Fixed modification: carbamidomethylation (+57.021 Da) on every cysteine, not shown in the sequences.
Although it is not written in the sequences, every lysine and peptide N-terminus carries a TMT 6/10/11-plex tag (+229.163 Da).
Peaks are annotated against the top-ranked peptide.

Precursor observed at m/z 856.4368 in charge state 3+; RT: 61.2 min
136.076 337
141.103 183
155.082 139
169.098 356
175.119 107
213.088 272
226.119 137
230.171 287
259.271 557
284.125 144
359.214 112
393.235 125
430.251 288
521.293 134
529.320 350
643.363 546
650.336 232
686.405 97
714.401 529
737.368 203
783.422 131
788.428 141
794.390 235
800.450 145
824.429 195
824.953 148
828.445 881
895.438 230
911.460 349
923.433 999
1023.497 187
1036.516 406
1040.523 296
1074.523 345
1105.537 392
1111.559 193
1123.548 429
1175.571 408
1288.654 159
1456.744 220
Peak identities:
828.445 → b(6)
643.363 → b(4)
714.401 → b(5)
1175.571 → y(10)
169.098 → internal AP
529.320 → b(3)
911.460 → y(8)
1074.523 → y(9)
136.076 → imm Y
1040.523 → b(8)
430.251 → b(2)
230.171 → whole tag
213.088 → internal PD
1456.744 → y(13)
824.429 → y(7)
1111.559 → b(9)
1023.497 → b(8)-NH3
141.103 → internal AP-CO
1288.654 → y(11)
800.450 → a(6)
284.125 → internal PDA
359.214 → b(1)
175.119 → y(1)
686.405 → a(5)
Call: EAVNANPDAPALTYSGQTLSYR
Confidence: 99%
Competing matches: none close
PTMs: only the fixed ones | Calculated monoisotopic mass: 2566.2866 Da | Precursor error: +0.8 ppm | Explained intensity: 60% | Protein's organism: Bacillus subtilis | Neutral mass: 2566.289 Da | Order taken from the database: P7-D8, P10-A11, G16-Y21

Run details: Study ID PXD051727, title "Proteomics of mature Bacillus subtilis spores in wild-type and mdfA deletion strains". The sample derives from Bacillus subtilis PY79. Digestion: trypsin. Data acquired on Orbitrap Fusion.